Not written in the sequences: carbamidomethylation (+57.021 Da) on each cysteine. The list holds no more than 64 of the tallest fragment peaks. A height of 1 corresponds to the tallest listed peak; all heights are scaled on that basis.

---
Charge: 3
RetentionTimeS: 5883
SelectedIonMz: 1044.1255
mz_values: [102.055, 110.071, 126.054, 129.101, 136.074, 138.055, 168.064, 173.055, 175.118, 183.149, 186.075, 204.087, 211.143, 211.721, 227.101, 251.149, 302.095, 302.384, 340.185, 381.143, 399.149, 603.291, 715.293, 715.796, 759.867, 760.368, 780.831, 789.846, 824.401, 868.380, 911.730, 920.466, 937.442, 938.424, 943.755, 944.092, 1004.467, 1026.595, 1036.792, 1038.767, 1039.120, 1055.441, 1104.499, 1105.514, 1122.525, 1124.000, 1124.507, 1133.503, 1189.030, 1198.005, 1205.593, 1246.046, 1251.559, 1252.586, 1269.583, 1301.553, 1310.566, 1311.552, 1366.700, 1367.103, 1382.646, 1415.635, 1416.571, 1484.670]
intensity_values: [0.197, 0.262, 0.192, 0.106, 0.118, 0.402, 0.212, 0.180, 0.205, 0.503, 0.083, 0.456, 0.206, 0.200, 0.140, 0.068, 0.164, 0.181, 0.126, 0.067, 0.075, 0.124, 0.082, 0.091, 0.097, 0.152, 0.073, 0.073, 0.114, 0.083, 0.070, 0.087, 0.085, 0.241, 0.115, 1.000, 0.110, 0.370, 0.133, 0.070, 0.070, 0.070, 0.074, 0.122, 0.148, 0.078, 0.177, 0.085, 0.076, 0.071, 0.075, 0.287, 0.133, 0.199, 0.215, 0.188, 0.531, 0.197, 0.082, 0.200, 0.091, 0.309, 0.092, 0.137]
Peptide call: DGEPIENEEEDD[Dehydrated]EKHIFSDDSSELTIR
Probability correct: 20%
Runners-up: DGEPIENEEEDDE[Dehydrated]KHIFSDDSSELTIR (prob. 15%)
Too few site-determining ions to place the modification firmly.
Assigned peaks under the best match:
immonium E	102.055
immonium H	110.071
b2	173.055
y1	175.118
b3	302.095
internal EPI	340.185
b4-H2O	381.143
b4	399.149
y13^2	760.368
y8	920.466
y16^2	937.442
y24^3	943.755
y10-H2O	1104.499
y10	1122.525
y19^2	1124.000
y19^2 M+1	1124.507
y11-H2O	1251.559
y11	1269.583
y22-NH3^2	1301.553

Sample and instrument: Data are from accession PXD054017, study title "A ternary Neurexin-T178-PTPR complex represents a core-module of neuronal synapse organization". Organisms in this study: Mus musculus and Rattus norvegicus. Sample details: material: brain membrane fraction; treatment: none (input membranes); method: Q Exactive HF-X, HCD top25. Enzymatic digestion was performed using trypsin. The fragments were produced by HCD.